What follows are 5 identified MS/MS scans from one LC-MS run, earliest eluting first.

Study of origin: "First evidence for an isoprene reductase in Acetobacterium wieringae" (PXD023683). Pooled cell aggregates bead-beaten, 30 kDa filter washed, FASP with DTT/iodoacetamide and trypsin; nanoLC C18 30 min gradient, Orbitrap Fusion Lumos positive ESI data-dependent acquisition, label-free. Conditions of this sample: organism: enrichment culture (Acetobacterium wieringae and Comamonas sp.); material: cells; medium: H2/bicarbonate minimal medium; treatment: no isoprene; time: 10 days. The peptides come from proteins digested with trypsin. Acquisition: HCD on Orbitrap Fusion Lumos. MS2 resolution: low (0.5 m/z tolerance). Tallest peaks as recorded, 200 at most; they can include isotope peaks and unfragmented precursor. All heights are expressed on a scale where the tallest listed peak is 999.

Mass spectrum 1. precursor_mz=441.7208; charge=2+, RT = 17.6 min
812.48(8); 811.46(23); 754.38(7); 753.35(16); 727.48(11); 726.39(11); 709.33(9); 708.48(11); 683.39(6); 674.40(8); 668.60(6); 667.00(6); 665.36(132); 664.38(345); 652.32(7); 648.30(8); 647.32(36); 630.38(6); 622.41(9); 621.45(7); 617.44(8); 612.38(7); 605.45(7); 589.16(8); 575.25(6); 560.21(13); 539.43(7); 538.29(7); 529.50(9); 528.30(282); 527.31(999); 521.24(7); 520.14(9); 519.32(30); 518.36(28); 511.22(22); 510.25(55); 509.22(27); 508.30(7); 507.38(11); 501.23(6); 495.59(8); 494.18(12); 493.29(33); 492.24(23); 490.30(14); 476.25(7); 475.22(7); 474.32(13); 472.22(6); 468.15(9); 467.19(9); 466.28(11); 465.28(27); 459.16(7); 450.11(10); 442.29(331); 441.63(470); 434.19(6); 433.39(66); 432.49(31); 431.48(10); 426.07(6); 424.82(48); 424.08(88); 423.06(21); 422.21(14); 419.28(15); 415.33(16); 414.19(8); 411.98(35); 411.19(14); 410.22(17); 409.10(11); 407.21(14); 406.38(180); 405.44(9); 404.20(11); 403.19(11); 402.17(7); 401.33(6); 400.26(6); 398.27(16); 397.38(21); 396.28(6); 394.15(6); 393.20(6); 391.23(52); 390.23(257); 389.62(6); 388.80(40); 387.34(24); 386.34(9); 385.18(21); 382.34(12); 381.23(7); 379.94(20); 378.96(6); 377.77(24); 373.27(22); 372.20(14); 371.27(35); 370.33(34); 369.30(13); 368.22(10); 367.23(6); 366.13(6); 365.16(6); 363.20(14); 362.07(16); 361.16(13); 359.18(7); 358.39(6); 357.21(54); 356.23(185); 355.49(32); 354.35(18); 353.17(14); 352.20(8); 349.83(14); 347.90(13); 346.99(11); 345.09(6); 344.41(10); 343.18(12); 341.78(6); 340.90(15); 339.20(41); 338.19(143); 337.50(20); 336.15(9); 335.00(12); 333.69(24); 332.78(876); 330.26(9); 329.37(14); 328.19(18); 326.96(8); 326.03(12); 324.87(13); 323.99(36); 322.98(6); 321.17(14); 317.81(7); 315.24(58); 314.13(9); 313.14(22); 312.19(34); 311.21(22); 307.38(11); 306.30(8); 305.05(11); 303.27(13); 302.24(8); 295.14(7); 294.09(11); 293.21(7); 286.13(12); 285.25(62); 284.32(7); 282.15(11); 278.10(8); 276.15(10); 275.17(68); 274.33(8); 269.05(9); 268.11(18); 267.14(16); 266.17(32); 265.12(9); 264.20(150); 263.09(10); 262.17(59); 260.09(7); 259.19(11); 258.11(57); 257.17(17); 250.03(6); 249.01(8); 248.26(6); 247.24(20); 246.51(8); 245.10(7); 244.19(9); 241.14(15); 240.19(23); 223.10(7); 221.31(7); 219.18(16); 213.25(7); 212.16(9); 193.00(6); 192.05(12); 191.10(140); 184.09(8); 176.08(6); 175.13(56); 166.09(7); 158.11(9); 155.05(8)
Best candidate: AFHHQSR (very high)
Neutral mass: 881.427 Da
Interpreted peaks: 175.13 [y1+ +R], 262.17 [y2+ +S], 390.23 [y3+ +Q], 527.31 [y4+ +H], 264.20 [y4++], 664.38 [y5+ +H], 332.78 [y5++], 811.46 [y6+ +F], 406.38 [y6++], 356.23 [b3+ +AFH], 493.29 [b4+ +H], 373.27 [y3-NH3+], 509.22 [y4-H2O+], 510.25 [y4-NH3+], 647.32 [y5-NH3+], 338.19 [b3-H2O+], 191.10 [a2+], 465.28 [a4+], 357.21 [b3+ 13C], 391.23 [y3+ 13C], 494.18 [b4+ 13C], 511.22 [y4-NH3+ 13C], 528.30 [y4+ 13C], 648.30 [y5-NH3+ 13C], 665.36 [y5+ 13C], 812.48 [y6+ 13C]

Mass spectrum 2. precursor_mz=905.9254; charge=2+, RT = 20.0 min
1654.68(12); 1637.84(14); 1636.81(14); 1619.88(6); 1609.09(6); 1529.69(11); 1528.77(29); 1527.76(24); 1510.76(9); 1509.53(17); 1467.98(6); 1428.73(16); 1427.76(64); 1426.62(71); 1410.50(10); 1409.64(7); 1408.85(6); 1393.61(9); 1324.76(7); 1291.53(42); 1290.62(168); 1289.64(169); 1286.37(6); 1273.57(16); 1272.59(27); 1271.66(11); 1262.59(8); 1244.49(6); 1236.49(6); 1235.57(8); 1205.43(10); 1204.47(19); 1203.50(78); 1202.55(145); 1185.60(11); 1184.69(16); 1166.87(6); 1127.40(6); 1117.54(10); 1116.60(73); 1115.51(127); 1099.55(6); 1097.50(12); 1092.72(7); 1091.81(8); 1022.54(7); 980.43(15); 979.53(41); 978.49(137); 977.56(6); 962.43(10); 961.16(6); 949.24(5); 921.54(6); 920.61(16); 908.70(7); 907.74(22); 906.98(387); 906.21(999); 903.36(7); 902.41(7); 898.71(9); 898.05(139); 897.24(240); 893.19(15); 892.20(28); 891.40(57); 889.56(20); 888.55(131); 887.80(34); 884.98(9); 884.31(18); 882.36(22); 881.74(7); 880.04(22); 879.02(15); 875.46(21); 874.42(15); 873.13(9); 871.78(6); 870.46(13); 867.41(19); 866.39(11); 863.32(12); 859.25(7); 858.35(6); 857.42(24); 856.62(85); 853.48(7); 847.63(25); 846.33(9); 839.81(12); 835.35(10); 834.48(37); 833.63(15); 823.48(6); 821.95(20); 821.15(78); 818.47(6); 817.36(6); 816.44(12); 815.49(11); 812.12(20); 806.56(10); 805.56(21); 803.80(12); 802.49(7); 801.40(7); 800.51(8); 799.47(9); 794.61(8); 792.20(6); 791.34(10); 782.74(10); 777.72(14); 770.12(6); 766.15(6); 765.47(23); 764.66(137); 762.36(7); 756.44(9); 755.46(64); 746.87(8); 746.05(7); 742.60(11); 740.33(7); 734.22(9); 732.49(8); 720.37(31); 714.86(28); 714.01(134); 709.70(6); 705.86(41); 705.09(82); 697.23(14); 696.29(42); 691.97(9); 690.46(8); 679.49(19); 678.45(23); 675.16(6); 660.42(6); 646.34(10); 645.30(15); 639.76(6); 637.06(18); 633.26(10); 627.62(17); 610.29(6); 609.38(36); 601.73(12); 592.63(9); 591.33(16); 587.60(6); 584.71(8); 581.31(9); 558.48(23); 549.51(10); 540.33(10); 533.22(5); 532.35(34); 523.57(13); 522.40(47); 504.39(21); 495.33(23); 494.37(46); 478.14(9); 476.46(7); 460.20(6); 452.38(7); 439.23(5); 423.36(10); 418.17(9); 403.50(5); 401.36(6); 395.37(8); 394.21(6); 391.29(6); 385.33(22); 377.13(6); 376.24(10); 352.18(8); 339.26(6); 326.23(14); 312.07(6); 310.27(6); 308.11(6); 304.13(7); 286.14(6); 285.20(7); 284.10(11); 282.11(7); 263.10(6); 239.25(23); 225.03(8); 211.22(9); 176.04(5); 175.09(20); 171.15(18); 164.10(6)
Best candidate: VALTHSSHSGNSTNNER (very high)
Neutral mass: 1809.836 Da
Interpreted peaks: 175.09 [y1+ +R], 304.13 [y2+ +E], 418.17 [y3+ +N], 532.35 [y4+ +N], 633.26 [y5+ +T], 720.37 [y6+ +S], 834.48 [y7+ +N], 891.40 [y8+ +G], 978.49 [y9+ +S], 1115.51 [y10+ +H], 558.48 [y10++], 1202.55 [y11+ +S], 1289.64 [y12+ +S], 1426.62 [y13+ +H], 714.01 [y13++], 1527.76 [y14+ +T], 764.66 [y14++], 821.15 [y15++ +L], 856.62 [y16++ +A], 171.15 [b2+ +VA], 385.33 [b4+ +LT], 522.40 [b5+ +H], 609.38 [b6+ +S], 696.29 [b7+ +S], 977.56 [b10+ +HSG], 1393.61 [b14+], 1636.81 [b16+ +NE], 874.42 [y8-NH3+], 1097.50 [y10-H2O+], 1272.59 [y12-NH3+], 1409.64 [y13-NH3+], 755.46 [y14-H2O++], 812.12 [y15-H2O++], 847.63 [y16-H2O++], 504.39 [b5-H2O+], 591.33 [b6-H2O+], 678.45 [b7-H2O+], 815.49 [b8-H2O+], 1262.59 [b13-NH3+], 494.37 [a5+], 897.24 [parent-H2O++], 523.57 [b5+ 13C], 533.22 [y4+ 13C], 610.29 [b6+ 13C], 697.23 [b7+ 13C], 835.35 [y7+ 13C], 979.53 [y9+ 13C], 1116.60 [y10+ 13C], 1203.50 [y11+ 13C], 1273.57 [y12-NH3+ 13C], 1290.62 [y12+ 13C], 1427.76 [y13+ 13C], 1637.84 [b16+ 13C]

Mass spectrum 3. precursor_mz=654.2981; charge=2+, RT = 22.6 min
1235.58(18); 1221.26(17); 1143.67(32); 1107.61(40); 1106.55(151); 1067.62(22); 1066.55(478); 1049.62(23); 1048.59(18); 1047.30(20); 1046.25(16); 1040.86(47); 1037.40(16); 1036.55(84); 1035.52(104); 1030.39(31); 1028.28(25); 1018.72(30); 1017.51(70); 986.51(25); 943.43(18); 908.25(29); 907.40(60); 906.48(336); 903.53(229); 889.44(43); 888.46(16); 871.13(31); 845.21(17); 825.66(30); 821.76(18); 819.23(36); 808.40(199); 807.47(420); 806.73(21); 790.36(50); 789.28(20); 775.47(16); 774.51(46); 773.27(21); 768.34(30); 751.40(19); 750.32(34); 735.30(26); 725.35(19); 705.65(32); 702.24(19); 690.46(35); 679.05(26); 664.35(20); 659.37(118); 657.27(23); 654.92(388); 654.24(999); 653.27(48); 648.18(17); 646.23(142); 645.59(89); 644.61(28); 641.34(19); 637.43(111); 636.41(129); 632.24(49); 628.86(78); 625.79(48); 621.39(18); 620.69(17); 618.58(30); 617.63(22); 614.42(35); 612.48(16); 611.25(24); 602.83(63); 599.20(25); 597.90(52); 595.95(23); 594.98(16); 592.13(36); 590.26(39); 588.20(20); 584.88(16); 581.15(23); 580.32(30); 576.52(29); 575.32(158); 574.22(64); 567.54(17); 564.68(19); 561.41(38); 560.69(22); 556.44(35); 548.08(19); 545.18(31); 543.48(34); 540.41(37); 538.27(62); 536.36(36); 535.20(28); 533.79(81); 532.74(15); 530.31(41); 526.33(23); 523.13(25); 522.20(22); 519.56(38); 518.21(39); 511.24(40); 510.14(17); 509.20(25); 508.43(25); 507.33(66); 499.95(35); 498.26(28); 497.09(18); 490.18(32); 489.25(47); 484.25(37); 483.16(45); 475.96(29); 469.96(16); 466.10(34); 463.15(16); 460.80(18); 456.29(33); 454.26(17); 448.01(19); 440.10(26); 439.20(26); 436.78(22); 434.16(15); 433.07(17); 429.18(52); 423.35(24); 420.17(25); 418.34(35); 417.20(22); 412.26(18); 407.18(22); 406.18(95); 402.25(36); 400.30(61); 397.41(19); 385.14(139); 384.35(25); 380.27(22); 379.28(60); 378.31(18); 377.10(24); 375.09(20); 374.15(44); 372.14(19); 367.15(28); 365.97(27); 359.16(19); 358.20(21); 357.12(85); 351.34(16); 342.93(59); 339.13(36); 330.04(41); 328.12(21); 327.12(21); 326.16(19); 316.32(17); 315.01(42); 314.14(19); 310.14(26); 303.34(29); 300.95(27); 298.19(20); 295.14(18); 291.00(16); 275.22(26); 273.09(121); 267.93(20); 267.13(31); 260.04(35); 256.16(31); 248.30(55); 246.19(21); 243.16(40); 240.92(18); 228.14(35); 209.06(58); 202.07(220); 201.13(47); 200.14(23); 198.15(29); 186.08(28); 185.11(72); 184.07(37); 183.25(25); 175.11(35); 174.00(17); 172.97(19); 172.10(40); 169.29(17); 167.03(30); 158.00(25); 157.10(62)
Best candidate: SNAEVGNEQMTK (very high)
Neutral mass: 1306.582 Da
Interpreted peaks: 248.30 [y2+ +TK], 379.28 [y3+ +M], 507.33 [y4+ +Q], 636.41 [y5+ +E], 807.47 [y7+ +GN], 906.48 [y8+ +V], 1035.52 [y9+ +E], 518.21 [y9++], 1106.55 [y10+ +A], 202.07 [b2+ +SN], 273.09 [b3+ +A], 402.25 [b4+ +E], 489.25 [y4-H2O+], 790.36 [y7-NH3+], 888.46 [y8-H2O+], 889.44 [y8-NH3+], 1017.51 [y9-H2O+], 184.07 [b2-H2O+], 185.11 [b2-NH3+], 256.16 [b3-NH3+], 385.14 [b4-NH3+], 483.16 [b5-H2O+], 374.15 [a4+], 530.31 [a6+], 645.59 [parent-H2O++], 380.27 [y3+ 13C], 508.43 [y4+ 13C], 808.40 [y7+ 13C], 907.40 [y8+ 13C], 1036.55 [y9+ 13C], 1107.61 [y10+ 13C]

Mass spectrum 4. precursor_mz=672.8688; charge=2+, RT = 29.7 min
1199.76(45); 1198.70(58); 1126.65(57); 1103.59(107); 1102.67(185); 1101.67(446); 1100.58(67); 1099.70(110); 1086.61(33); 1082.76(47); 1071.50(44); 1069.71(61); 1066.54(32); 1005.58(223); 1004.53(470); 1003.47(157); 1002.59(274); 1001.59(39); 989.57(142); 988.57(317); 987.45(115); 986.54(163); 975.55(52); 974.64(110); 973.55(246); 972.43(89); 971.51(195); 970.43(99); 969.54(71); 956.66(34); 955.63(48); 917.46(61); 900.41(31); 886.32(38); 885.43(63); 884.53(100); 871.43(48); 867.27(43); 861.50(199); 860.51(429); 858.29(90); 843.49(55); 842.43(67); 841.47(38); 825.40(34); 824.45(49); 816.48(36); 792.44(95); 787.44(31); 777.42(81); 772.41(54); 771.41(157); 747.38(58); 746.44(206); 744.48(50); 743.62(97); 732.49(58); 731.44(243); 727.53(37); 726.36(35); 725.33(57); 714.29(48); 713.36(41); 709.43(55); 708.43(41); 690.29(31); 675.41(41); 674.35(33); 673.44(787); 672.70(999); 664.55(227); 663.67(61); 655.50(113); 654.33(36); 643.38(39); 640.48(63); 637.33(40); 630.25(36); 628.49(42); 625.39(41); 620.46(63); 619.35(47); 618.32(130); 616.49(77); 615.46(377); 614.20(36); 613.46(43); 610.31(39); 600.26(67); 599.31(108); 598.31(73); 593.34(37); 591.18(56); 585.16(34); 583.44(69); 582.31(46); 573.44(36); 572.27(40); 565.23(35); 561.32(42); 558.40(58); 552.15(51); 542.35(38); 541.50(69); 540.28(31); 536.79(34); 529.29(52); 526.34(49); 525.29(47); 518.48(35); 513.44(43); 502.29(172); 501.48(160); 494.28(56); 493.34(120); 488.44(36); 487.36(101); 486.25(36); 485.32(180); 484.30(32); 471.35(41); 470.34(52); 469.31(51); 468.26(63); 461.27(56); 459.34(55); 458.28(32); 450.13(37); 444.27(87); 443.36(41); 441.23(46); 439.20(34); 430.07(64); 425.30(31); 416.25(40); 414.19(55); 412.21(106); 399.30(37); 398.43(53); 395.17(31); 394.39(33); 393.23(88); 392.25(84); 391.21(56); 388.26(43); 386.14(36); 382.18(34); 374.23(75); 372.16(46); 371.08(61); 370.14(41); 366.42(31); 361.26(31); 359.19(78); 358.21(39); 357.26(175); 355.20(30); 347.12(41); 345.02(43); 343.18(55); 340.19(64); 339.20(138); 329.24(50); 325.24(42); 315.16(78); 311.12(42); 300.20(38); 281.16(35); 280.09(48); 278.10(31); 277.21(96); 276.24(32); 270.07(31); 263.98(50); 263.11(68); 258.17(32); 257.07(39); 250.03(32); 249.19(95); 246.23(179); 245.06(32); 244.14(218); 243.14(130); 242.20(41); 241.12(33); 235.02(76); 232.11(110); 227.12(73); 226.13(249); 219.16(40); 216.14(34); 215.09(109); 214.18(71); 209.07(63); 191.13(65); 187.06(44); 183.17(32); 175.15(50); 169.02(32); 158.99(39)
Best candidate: DKLQNMGAQLVK (very high)
Neutral mass: 1343.723 Da
Interpreted peaks: 246.23 [y2+ +VK], 487.36 [y4+ +QL], 558.40 [y5+ +A], 615.46 [y6+ +G], 746.44 [y7+ +M], 860.51 [y8+ +N], 988.57 [y9+ +Q], 1101.67 [y10+ +L], 244.14 [b2+ +DK], 357.26 [b3+ +L], 485.32 [b4+ +Q], 599.31 [b5+ +N], 787.44 [b7+ +MG], 986.54 [b9+ +AQ], 1198.70 [b11+ +LV], 470.34 [y4-NH3+], 226.13 [b2-H2O+], 339.20 [b3-H2O+], 468.26 [b4-NH3+], 582.31 [b5-NH3+], 713.36 [b6-NH3+], 841.47 [b8-NH3+], 329.24 [a3+], 358.21 [b3+ 13C], 486.25 [b4+ 13C], 488.44 [y4+ 13C], 616.49 [y6+ 13C], 747.38 [y7+ 13C], 861.50 [y8+ 13C], 987.45 [b9+ 13C], 989.57 [y9+ 13C], 1102.67 [y10+ 13C], 1199.76 [b11+ 13C]

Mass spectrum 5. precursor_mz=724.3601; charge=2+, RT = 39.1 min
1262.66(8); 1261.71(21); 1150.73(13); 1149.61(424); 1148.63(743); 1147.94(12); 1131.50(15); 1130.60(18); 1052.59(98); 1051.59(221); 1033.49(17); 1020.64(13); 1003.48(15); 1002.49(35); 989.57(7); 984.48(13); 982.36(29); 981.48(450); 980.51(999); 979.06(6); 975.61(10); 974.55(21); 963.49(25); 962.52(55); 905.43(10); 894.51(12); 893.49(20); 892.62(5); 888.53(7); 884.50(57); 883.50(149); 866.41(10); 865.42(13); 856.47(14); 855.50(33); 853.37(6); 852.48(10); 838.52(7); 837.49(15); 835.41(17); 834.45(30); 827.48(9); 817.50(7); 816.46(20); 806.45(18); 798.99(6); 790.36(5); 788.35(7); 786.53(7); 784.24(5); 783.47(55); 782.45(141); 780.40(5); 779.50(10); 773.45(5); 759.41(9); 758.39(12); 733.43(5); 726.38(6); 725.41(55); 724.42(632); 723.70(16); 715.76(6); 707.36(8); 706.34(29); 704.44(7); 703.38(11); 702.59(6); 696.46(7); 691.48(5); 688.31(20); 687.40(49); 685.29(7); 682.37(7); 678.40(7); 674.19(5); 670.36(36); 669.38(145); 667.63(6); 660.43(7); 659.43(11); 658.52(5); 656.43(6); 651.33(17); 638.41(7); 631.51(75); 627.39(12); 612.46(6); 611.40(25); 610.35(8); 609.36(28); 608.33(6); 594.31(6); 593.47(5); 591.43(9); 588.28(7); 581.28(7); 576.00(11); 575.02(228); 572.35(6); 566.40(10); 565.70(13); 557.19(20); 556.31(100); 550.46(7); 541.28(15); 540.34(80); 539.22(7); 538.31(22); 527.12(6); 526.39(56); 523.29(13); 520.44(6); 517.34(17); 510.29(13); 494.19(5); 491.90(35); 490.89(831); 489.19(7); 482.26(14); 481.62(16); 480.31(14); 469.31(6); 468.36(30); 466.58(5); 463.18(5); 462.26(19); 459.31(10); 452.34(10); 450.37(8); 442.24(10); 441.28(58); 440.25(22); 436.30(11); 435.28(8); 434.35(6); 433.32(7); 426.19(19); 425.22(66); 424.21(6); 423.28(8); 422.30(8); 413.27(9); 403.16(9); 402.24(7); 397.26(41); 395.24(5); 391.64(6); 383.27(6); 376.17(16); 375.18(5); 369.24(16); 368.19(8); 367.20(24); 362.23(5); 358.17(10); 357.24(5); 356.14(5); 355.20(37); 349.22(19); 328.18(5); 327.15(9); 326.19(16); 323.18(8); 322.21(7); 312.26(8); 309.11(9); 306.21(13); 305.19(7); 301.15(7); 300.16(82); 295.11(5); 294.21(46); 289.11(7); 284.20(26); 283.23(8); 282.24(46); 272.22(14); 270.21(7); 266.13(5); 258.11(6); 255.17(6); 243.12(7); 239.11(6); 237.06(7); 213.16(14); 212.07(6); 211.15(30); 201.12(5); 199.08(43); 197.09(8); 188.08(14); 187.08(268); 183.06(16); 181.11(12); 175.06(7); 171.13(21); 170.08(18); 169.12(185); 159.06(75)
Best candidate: GELPAPTIEDMFK (very high)
Neutral mass: 1446.706 Da
Interpreted peaks: 294.21 [y2+ +FK], 425.22 [y3+ +M], 540.34 [y4+ +D], 669.38 [y5+ +E], 782.45 [y6+ +I], 883.50 [y7+ +T], 980.51 [y8+ +P], 490.89 [y8++], 1051.59 [y9+ +A], 526.39 [y9++], 1148.63 [y10+ +P], 575.02 [y10++], 1261.71 [y11+ +L], 631.51 [y11++], 187.08 [b2+ +GE], 300.16 [b3+ +L], 397.26 [b4+ +P], 468.36 [b5+ +A], 962.52 [y8-H2O+], 169.12 [b2-H2O+], 282.24 [b3-H2O+], 159.06 [a2+], 440.25 [a5+], 426.19 [y3+ 13C], 469.31 [b5+ 13C], 541.28 [y4+ 13C], 670.36 [y5+ 13C], 783.47 [y6+ 13C], 884.50 [y7+ 13C], 981.48 [y8+ 13C], 1052.59 [y9+ 13C], 1149.61 [y10+ 13C], 1262.66 [y11+ 13C]